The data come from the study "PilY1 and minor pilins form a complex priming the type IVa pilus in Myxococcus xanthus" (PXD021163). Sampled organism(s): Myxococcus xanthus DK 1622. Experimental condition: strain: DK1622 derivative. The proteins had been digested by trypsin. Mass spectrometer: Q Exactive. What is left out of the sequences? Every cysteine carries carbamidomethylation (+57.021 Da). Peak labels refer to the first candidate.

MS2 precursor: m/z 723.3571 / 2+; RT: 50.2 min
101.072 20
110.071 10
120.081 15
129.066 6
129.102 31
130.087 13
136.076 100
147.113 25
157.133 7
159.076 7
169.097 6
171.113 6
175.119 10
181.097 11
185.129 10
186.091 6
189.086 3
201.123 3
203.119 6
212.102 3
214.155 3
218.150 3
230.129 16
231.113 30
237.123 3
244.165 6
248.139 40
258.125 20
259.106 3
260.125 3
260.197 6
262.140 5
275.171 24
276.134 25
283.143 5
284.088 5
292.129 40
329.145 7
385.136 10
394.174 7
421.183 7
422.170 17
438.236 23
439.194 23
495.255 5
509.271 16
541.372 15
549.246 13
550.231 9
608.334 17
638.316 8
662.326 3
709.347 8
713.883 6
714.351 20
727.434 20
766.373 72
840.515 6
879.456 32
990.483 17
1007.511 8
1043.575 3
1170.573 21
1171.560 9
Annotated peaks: 101.072 a1, 120.081 F immonium, 129.066 int. GA, 129.102 y1-H2O, 130.087 y1-NH3, 136.076 Y immonium, 147.113 y1, 171.113 int. IG, 201.123 y2-NH3, 218.150 y2, 248.139 a2, 258.125 b2-H2O, 259.106 b2-NH3, 275.171 y3, 276.134 b2, 292.129 int. YQ, 329.145 int. GAEA, 421.183 b3-H2O, 422.170 b3-NH3, 438.236 y4, 439.194 b3, 495.255 y10-H2O²⁺, 509.271 y5, 549.246 b4-H2O, 550.231 b4-NH3, 638.316 y6, 662.326 b5-H2O, 709.347 y7, 714.351 parent-H2O²⁺, 766.373 y8, 879.456 y9, 1007.511 y10, 1170.573 y11
Proposed peptides:
1) QFYQIGAEAYGAK (confidence 0.99)
Mods: none | Molecular formula: C67H96N16O20 | Calculated monoisotopic mass: 1444.6987 Da | Intensity explained: 71% | Bonds covered: 11 of 12 | Organism: Myxococcus xanthus | Observed mass: 1444.700 Da | Stretches of unproven order: Q1-F2